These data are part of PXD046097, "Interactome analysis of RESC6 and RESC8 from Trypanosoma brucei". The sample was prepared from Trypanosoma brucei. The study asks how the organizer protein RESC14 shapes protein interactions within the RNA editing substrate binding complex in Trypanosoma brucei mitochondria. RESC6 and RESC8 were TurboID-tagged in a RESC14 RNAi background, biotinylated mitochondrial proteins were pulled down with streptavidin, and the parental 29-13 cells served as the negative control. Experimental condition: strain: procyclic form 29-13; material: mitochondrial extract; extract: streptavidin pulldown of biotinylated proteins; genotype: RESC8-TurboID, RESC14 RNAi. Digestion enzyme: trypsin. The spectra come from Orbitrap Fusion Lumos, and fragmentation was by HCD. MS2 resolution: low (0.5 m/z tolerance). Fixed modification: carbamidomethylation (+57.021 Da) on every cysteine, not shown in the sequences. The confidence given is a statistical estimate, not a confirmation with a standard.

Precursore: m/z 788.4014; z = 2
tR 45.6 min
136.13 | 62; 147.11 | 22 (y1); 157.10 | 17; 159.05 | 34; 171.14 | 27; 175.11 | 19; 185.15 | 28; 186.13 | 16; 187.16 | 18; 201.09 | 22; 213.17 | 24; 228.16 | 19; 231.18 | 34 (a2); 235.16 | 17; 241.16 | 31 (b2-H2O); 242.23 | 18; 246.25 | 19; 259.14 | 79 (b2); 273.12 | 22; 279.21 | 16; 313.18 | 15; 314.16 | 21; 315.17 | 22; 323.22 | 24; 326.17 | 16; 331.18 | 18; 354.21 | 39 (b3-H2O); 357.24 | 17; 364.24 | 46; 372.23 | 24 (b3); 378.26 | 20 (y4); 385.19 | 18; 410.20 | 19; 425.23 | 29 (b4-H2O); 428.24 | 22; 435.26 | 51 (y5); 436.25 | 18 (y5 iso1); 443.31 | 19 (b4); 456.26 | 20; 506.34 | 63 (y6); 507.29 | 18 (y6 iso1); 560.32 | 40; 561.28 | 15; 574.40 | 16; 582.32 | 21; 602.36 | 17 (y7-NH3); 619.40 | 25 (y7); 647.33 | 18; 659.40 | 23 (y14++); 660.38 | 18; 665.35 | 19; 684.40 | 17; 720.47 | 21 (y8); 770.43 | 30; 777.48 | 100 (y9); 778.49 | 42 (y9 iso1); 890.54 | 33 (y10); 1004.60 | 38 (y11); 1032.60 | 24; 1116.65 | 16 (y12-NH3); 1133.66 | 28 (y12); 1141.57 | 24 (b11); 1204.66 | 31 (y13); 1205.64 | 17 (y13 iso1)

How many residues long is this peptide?
Peptide length = 16 residues.

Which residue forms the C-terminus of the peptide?
Lysine [K].

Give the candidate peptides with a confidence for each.
1. EELAENLGTIAGSGSK - very strong, 99%

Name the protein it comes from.
Heat shock protein, mitochondrial, putative (Tb11.02.0250, Q386P5), residues 201 to 216.

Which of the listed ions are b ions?
b2, b3, b4 and b11.

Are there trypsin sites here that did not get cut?
Count: 0.